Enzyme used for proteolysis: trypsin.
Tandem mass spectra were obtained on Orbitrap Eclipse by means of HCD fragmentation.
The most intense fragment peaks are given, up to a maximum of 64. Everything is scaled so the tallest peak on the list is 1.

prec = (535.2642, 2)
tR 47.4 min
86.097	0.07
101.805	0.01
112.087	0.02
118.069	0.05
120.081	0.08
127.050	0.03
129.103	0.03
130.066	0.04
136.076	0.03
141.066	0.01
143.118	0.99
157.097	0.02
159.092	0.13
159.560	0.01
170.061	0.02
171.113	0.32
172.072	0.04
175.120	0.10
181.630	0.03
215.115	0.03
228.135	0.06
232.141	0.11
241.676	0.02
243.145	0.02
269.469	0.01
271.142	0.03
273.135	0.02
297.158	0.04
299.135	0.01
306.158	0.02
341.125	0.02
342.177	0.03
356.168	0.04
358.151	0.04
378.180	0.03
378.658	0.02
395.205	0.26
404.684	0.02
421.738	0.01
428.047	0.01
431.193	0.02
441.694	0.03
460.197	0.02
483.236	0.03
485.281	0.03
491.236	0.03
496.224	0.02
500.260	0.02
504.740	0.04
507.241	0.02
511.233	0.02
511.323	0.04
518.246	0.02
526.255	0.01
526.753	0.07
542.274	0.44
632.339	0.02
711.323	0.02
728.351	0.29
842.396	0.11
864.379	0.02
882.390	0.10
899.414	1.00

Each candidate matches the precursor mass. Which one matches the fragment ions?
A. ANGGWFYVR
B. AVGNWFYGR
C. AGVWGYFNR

The answer is B, AVGNWFYGR.

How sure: 99%
Peaks accounted for:
- 112.09: imm. R-NH3
- 120.08: imm. F
- 129.10: internal VG-CO
- 136.08: imm. Y
- 143.12: a2
- 157.10: internal VG
- 159.09: imm. W
- 171.11: b2
- 172.07: internal GN
- 175.12: y1
- 215.12: y2-NH3
- 228.14: b3
- 232.14: y2
- 271.14: internal VGN
- 342.18: b4
- 356.17: y5-NH3²⁺
- 358.15: internal GNW
- 378.18: y3-NH3
- 395.21: y3
- 491.24: y8-NH3²⁺
- 511.23: b5-NH3
- 526.26: prec-H2O²⁺
- 526.75: prec-NH3²⁺
- 542.27: y4
- 711.32: y5-NH3
- 728.35: y5
- 842.40: y6
- 882.39: y7-NH3
- 899.41: y7